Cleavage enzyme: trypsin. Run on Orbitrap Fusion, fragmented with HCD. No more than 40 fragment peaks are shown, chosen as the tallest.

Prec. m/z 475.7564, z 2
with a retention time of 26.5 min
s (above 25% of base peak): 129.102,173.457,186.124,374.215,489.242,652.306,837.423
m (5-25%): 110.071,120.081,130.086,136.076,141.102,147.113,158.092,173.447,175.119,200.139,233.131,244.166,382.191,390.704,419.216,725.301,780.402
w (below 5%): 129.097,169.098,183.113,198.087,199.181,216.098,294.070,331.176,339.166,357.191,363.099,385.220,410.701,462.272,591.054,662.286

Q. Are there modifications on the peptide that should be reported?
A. No, there is none to report.

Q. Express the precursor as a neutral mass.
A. Taking the proton mass 1.00728 off the m/z and then multiplying by 2 gives 949.498 Da.

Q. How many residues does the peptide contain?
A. Residue count: 8.

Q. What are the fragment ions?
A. 175.119 (y1) | 374.215 (y3) | 489.242 (y4) | 652.306 (y5) | 780.402 (y6) | 390.704 (y6 2+) | 837.423 (y7) | 419.216 (y7 2+) | 462.272 (b4) | 158.092 (y1-NH3) | 357.191 (y3-NH3) | 382.191 (y6-NH3 2+) | 410.701 (y7-NH3 2+) | 186.124 (int(GK)) | 136.076 (imm(Y))

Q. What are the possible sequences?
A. {"LGKYDQAR": 0.99}

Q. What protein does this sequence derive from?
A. Tetratricopeptide repeat protein (HMPREF0397_1026, D5RCU1), residues 593 to 600.